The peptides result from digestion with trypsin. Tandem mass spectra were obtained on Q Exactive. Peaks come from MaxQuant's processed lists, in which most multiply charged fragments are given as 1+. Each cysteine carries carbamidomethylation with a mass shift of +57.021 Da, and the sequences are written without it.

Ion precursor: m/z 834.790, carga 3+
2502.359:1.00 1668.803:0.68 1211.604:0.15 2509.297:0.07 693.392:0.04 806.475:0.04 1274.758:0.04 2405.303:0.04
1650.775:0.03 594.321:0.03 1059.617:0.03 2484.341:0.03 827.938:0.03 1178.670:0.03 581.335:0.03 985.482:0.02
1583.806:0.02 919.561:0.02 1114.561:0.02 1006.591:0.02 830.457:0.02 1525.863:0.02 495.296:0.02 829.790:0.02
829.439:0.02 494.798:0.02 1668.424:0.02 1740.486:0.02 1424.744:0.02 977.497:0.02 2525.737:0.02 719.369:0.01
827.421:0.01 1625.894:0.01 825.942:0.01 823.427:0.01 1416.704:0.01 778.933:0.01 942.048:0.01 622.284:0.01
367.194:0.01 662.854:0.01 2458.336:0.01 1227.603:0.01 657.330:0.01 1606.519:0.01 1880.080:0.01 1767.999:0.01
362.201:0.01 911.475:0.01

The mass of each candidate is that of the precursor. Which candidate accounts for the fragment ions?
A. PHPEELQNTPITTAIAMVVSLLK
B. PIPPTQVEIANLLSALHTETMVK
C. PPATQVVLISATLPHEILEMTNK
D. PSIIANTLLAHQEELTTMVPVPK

C, peptide PPATQVVLISATLPHEILEMTNK. Matched b and y ions per candidate: 1 for A, 1 for B, 17 for C and 1 for D.

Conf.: 0.99
Fragment assignments: y3 = 362.201; b4 = 367.194; b6 = 594.321; y5 = 622.284; y11++ = 662.854; b7 = 693.392; internal-PHEILE = 719.369; b8 = 806.475; b9 = 919.561; y8 = 977.497; b10 = 1006.591; b11-H2O = 1059.617; y9 = 1114.561; b12 = 1178.670; y10 = 1211.604; b15 = 1525.863; y14 = 1583.806; b17 = 1767.999; y22 = 2405.303; parent = 2502.359